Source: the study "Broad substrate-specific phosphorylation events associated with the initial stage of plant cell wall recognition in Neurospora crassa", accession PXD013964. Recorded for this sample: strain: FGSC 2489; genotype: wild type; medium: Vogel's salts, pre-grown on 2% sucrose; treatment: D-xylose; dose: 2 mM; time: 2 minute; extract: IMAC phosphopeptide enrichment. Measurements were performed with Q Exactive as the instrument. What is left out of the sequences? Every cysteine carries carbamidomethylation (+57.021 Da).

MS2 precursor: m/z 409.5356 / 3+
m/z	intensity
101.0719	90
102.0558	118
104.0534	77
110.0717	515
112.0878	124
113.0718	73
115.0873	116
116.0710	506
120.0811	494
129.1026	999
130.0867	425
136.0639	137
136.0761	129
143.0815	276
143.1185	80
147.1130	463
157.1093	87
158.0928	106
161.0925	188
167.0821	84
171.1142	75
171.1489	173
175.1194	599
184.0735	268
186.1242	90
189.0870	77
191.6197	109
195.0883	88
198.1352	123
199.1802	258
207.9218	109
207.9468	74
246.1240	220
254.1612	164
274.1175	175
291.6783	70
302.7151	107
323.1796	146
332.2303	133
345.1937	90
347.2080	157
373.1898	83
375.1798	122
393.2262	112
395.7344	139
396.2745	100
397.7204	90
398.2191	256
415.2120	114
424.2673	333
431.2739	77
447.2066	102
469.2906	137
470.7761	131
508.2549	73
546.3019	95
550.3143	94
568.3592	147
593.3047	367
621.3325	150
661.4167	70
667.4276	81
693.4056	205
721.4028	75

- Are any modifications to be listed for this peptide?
  Yes, this peptide has phosphorylation on S4.

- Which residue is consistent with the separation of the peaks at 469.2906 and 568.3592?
  Observed 99.0686, residue mass 99.0684, matched to valine (V).

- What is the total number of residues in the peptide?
  Its length is 11 residues.

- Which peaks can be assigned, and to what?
  129.10 [y1-H2O], 110.07 [imm(H)], 120.08 [imm(F)], 147.11 [y1], 130.09 [y1-NH3], 161.09 [a2], 568.36 [y5], 323.18 [int. HGK], 469.29 [y4], 332.23 [y3], 470.78 [y9-H3PO4 2+], 393.23 [int. VVHG], 667.43 [y6], 189.09 [b2]

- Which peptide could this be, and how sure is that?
  STGS(+79.97)FVVHGKK
Posterior probability: 95%
Alternatives: none close